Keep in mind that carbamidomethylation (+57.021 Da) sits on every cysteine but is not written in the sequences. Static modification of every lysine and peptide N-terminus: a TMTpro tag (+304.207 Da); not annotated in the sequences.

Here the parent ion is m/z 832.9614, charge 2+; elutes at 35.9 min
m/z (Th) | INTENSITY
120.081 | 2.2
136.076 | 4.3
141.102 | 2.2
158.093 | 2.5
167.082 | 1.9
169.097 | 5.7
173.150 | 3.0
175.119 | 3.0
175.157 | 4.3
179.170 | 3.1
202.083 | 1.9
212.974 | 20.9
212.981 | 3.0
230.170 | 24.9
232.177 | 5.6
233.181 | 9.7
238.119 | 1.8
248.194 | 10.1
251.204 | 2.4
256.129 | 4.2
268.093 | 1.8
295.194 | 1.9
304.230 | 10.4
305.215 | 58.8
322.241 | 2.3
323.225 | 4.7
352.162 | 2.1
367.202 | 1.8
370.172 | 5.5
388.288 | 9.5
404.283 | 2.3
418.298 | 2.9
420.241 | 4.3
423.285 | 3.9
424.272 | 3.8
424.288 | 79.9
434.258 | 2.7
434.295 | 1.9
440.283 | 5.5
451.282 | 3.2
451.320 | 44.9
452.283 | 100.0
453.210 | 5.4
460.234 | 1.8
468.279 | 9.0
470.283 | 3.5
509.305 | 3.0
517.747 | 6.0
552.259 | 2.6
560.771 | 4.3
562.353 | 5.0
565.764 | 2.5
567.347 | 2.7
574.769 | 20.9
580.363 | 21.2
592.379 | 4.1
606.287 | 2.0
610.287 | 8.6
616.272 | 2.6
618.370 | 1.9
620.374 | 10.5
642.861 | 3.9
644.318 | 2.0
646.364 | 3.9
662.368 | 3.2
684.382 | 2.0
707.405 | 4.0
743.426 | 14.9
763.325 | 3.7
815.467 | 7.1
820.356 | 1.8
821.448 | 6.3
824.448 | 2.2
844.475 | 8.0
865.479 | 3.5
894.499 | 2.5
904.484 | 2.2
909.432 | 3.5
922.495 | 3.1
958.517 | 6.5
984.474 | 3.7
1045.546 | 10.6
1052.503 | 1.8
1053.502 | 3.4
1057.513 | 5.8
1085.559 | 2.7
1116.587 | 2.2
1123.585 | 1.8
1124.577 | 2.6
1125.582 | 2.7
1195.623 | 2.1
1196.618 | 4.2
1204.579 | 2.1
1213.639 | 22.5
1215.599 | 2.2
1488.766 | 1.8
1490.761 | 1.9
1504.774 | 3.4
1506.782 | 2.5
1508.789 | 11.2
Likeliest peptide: FPASNTYEK
Confidence in the match: very strong, 99%
Not ruled out: none in contention
Mods: only the fixed ones; Chemical formula: C64[13C]14H119N13[15N]4O22; Monoisotopic mass: 1663.9067 Da; Precursor error: +0.9 ppm; Intensity explained: 59%; Protein: Syntaphilin (Snph, B5DF41); Location: 287-295; Organism: Rattus norvegicus
Fragment matches: b1 (452.283), a1 (424.288), cleaved tag (305.215), y1 (451.320), y8 (1213.639), y2 (580.363), y3 (743.426), y6 (1045.546), b3 (620.374), y4 (844.475), y5 (958.517), b5 (821.448), internal PA (169.097), internal PASN (370.172), y2-H2O (562.353), imm. Y (136.076), y8-NH3 (1196.618), internal PAS (256.129), a3 (592.379), b4 (707.405), b6 (922.495), b7 (1085.559), a6 (894.499), y7 (1116.587), b6-H2O (904.484), internal PA-CO (141.102), imm. F (120.081), precursor-NH3(2+) (824.448), y8-H2O (1195.623), internal SN (202.083), y1-NH3 (434.295), internal PAS-H2O (238.119)

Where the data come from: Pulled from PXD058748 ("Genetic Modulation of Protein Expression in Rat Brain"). Biological source: Rattus norvegicus. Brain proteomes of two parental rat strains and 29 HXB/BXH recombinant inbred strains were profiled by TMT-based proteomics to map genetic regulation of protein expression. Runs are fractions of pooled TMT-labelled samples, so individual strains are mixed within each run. Proteolysis was carried out with trypsin. Fragment spectra were generated by HCD and measured on Orbitrap Fusion.